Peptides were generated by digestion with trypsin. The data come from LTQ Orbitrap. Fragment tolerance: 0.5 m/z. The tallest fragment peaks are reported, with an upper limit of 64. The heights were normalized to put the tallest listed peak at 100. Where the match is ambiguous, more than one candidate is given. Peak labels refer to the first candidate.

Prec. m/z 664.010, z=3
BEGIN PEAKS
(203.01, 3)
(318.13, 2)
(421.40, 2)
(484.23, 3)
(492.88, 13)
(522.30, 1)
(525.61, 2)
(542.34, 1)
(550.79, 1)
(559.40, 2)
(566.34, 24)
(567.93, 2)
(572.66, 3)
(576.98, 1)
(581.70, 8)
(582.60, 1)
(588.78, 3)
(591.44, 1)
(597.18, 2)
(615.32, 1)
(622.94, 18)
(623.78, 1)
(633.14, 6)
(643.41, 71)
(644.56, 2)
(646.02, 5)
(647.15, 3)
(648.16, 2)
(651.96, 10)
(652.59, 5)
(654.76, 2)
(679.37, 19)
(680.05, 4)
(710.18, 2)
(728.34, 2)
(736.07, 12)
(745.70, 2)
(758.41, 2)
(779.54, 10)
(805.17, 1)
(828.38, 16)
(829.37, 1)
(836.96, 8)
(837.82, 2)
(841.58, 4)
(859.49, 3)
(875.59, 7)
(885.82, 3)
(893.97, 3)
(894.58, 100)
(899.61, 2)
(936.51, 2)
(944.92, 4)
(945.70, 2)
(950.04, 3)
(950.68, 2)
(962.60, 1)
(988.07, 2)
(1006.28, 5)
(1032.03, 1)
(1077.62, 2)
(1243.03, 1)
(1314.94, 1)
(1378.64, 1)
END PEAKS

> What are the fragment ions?
203.01 = b2; 421.40 = b8-H2O^2; 492.88 = y8^2; 566.34 = y9^2; 572.66 = b10-H2O^2; 581.70 = b10^2; 622.94 = y10^2; 633.14 = b6; 679.37 = y11^2; 736.07 = y12^2; 779.54 = y13^2; 828.38 = y7; 829.37 = y7 M+1; 836.96 = y14^2; 859.49 = b8; 894.58 = y15^2; 944.92 = y16^2; 1006.28 = b9

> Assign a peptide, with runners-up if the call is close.
TTDDSILLFRPEENALR (99%)